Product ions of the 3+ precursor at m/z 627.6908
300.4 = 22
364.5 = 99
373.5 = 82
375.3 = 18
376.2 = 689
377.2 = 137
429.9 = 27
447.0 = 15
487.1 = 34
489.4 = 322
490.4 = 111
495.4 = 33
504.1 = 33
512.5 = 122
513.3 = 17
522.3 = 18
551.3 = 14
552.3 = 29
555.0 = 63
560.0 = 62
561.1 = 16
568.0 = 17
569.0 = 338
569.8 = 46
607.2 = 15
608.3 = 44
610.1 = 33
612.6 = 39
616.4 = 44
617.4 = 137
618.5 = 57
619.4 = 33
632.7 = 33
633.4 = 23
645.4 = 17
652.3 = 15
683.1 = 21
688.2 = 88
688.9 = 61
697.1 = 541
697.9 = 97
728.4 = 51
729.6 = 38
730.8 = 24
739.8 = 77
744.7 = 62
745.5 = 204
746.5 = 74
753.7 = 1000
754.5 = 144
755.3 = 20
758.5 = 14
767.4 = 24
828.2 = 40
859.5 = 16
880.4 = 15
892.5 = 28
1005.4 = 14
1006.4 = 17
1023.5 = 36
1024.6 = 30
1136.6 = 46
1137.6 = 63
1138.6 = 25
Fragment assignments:
376.2 → y1+ +K(tmt)
489.4 → y2+ +I
617.4 → y3+ +Q
745.5 → y4+ +Q
373.5 → y4++
429.9 → y5++ +I
495.4 → y6++ +M
892.5 → b5+
1023.5 → b6+ +M
512.5 → b6++
1136.6 → b7+ +I
569.0 → b7++
697.1 → b9++ +QQ
753.7 → b10++ +I
728.4 → y4-NH3+
616.4 → b3-H2O+
688.2 → b9-H2O++ or b9-NH3++
377.2 → y1+ isotope
490.4 → y2+ isotope
618.5 → y3+ isotope
Hits:
* EK(tmt)FEEMIQQIK(tmt) - very high, 99%
Mods: a TMT 6/10/11-plex tag on K2 and a TMT 6/10/11-plex tag on K11; Calculated monoisotopic mass: 1880.0483 Da; Precursor error: +1.2 ppm; Intensity explained: 71%; Bonds covered: 6 of 10; Taxon: Homo sapiens

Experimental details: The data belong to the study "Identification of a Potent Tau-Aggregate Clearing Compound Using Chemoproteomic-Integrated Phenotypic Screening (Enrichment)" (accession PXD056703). The origin of the sample is Homo sapiens. Protein cleavage by trypsin. Tandem mass spectra were obtained on Orbitrap Fusion Lumos by means of CID fragmentation. The fragment scans are low resolution (about ±0.5 m/z).